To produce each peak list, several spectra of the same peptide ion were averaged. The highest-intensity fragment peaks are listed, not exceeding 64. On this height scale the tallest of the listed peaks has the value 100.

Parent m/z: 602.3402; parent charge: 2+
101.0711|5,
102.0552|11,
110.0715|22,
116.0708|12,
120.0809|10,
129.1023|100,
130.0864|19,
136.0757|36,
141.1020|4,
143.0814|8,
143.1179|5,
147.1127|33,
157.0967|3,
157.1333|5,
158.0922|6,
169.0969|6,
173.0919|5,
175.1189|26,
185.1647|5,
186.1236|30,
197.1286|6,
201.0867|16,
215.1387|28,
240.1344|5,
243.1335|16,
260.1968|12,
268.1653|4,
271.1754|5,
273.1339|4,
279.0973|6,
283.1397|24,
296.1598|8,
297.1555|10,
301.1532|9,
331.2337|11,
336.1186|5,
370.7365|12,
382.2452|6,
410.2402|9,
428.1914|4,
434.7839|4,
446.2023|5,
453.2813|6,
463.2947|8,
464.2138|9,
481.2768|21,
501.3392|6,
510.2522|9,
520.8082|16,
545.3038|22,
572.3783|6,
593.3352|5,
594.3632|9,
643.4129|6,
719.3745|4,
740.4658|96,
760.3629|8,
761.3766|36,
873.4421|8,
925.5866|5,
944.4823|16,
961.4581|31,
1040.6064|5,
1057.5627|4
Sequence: YN[+0.9840]GKPAAGIAIK (99%)
Modified residues: deamidation on N2; Elemental formula: C55H90N14O16; Bonds covered: 11 of 11; Source protein: Multidrug resistance protein MdtF (mdtF, P37637); Protein positions: 281-292; Taxon: Escherichia coli; Residues the ladder does not order: none
Interpreted peaks: 147.1127 y1 | 260.1968 y2 | 331.2337 y3 | 501.3392 y5 | 572.3783 y6 | 643.4129 y7 | 740.4658 y8 | 370.7365 y8++ | 434.7839 y9++ | 925.5866 y10 | 463.2947 y10++ | 1040.6064 y11 | 520.8082 y11++ | 279.0973 b2 | 336.1186 b3 | 464.2138 b4 | 760.3629 b8 | 873.4421 b9 | 944.4823 b10 | 1057.5627 b11 | 129.1023 y1-H2O | 130.0864 y1-NH3 | 446.2023 b4-H2O | 593.3352 precursor-H2O++ | 240.1344 internal-PAA | 297.1555 internal-PAAG | 301.1532 internal-N[+0.9840]GK | 410.2402 internal-PAAGI | 481.2768 internal-PAAGIA | 136.0757 Y immonium

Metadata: Origin (species): Escherichia coli. Fragmentation | HCD.